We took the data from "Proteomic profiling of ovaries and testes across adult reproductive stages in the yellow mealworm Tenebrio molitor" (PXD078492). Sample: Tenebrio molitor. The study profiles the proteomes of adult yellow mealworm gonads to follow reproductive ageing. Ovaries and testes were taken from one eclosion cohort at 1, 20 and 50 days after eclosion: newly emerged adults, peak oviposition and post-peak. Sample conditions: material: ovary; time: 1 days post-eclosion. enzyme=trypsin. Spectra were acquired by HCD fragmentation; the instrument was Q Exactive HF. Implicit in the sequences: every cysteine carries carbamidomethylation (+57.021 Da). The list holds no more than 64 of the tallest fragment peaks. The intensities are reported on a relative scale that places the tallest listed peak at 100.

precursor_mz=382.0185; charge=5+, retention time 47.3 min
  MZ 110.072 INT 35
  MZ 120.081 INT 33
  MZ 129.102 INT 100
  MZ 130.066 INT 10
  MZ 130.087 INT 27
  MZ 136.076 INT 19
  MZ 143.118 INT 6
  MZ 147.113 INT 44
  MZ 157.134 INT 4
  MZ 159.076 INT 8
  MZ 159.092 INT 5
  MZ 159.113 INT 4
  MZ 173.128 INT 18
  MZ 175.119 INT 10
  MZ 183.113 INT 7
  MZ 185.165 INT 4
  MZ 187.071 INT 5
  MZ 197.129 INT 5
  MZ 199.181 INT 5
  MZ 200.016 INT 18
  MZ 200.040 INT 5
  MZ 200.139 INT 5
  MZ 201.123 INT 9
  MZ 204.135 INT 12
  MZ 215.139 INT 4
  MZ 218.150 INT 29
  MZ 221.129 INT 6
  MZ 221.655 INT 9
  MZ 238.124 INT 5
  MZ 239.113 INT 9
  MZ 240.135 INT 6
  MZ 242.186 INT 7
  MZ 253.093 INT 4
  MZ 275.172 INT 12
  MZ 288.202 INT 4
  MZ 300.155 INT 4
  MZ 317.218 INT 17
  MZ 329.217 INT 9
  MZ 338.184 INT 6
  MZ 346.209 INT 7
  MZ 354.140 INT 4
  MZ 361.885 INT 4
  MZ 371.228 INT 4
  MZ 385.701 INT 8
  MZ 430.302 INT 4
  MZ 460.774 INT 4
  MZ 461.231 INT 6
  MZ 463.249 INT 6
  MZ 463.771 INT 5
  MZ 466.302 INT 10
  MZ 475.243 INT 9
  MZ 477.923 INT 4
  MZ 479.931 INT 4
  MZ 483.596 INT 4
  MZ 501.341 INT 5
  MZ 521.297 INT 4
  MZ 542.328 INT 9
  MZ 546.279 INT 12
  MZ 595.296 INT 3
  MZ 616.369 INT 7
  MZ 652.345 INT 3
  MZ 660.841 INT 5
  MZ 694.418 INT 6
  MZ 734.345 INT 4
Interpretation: LKEVSEHPEKIDALVAK
Estimated confidence: 0.99
Monoisotopic mass: 1905.0571 Da
Precursor error: -0.5 ppm
Bonds covered: 9 of 16
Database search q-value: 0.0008
Taxon: Tenebrio molitor
Neutral mass: 1905.056 Da
Residues the ladder does not order: L1-K2, V4-H7, P8-I11
Labelled peaks:
mz,ion
110.072,H immonium
129.102,y1-H2O
130.087,y1-NH3
147.113,y1
159.113,y3++
200.139,y2-H2O
201.123,y2-NH3
218.150,y2
242.186,b2
300.155,IDA internal
317.218,y3
354.140,SEH internal
361.885,y10+++
371.228,b3
430.302,y4
501.341,y5
542.328,y10++
616.369,y6